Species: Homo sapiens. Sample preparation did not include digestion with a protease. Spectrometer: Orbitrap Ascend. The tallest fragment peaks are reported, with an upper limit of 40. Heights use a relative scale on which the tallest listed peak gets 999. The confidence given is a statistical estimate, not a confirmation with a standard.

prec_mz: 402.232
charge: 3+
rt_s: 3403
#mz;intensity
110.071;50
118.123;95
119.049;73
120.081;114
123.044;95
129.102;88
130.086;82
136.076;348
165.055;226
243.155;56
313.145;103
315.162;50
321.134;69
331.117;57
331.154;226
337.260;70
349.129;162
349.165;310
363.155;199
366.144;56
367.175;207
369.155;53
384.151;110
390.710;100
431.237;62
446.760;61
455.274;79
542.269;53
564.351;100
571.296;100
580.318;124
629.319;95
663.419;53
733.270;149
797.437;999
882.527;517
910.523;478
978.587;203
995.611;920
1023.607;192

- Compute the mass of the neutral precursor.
  M = (m/z − 1.00728) × 3 = 1203.674 Da.

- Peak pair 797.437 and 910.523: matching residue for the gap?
  Peak-to-peak difference 113.086; matches leucine or isoleucine (L/I), residue mass 113.084.

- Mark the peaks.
  136.076 → immonium Y
390.710 → b6-NH3++
446.760 → b7-H2O++
542.269 → b4
564.351 → y4
663.419 → y5
797.437 → b6
882.527 → a7
910.523 → b7
995.611 → a8
1023.607 → b8

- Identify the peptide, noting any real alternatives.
  REQQVRLIY
Confidence: 90%
Other contenders: ARGLGADRLLY, 10%

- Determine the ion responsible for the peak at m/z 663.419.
  m/z 663.419 is labelled y5, which refers to the last 5 residues (VRLIY), charge 1+.

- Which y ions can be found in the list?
  y4 and y5.